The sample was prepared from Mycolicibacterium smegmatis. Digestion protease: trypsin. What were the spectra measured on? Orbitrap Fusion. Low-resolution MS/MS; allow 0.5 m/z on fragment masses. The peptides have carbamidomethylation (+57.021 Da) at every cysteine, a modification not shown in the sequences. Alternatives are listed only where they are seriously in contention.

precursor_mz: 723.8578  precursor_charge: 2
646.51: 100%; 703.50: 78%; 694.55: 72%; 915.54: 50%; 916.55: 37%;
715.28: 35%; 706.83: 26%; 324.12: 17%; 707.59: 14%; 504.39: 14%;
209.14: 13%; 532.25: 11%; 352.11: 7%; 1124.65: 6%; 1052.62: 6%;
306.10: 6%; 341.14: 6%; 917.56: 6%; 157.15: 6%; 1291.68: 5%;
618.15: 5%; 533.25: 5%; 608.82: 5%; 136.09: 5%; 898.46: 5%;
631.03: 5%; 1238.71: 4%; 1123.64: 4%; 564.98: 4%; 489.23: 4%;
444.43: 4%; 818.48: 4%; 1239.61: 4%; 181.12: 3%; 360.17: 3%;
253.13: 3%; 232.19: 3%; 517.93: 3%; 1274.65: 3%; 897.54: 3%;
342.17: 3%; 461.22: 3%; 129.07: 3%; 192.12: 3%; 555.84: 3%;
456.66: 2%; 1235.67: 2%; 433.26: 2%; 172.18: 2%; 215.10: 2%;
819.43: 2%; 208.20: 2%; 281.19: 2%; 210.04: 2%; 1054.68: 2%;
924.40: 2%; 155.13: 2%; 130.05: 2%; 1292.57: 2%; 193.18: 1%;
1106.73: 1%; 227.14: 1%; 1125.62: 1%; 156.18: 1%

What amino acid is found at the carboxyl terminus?
Arginine (R).

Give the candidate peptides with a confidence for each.
AHDAHPGTSELVGR
Estimated confidence: near certain, 99%

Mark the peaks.
y1-H2O+ = 157.15, a2+ = 181.12, b2-NH3+ = 192.12, b2+ = 209.14, y2-NH3+ = 215.10, y2+ = 232.19, b3-H2O+ = 306.10, b3+ = 324.12, y4+ = 444.43, a5+ = 504.39, b5+ = 532.25, b5+ isotope = 533.25, prec-H2O++ = 715.28, y8+ = 818.48, y8+ isotope = 819.43, y9-H2O+ = 897.54, y9-NH3+ = 898.46, y9+ = 915.54, y9+ isotope = 916.55, y10+ = 1052.62, y11+ = 1123.64, y12+ = 1238.71, y12+ isotope = 1239.61

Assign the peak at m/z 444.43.
For m/z 444.43, the assignment is y4+: the last 4 residues (LVGR), charge 1+.

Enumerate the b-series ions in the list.
b2, b3 and b5.